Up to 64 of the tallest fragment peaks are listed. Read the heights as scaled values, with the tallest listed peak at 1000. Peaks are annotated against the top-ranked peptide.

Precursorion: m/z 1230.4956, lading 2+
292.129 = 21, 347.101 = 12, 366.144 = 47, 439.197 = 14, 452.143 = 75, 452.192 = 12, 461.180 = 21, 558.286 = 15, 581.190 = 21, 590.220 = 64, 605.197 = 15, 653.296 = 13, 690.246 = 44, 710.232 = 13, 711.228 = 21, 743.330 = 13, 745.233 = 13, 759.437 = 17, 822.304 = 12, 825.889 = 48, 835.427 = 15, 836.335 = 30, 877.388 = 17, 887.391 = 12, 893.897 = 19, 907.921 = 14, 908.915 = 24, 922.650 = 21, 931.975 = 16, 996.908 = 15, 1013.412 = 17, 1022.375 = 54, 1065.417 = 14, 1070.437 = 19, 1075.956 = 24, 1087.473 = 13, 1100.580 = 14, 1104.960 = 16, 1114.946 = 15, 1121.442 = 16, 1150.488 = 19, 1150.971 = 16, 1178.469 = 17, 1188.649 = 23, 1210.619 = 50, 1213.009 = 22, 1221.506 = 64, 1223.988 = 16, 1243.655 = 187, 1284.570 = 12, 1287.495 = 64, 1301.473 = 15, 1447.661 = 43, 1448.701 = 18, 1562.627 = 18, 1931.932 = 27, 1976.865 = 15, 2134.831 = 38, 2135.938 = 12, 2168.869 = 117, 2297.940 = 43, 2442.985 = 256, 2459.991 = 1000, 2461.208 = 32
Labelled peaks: 452.143 is y4; 581.190 is y5; 710.232 is y6; 1022.375 is y9; 1287.495 is y11; 1562.627 is y13; 292.129 is b2; 2168.869 is b16; 2297.940 is b17; 461.180 is b3-NH3; 590.220 is b4-NH3; 1075.956 is b16-H2O++; 1221.506 is precursor-H2O++; 2459.991 is precursor
Interpretation: QYWEYQFQHQPSQEEC(cam)EGS (firm, 99%)
Modifications: carbamidomethylation on C16; Elemental formula: C107H142N28O38S; Share of listed intensity explained: 53%; Cleavages seen: 9 of 18; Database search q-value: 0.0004; Protein: Vitronectin (VTN, P04004); Residues: 278-296; Protein's organism: Homo sapiens; Neutral mass: 2458.977 Da; Peptide ends: one end was not made by the enzyme

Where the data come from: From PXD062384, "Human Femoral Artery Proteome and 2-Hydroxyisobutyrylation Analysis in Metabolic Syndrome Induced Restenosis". Sampled organism(s): Homo sapiens. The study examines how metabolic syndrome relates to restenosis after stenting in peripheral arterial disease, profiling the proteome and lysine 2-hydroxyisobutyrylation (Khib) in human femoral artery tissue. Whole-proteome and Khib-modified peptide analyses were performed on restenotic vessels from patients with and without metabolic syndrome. For digestion, trypsin was used. Recorded on timsTOF Pro. Note that fragments of known charge are reported as if singly charged.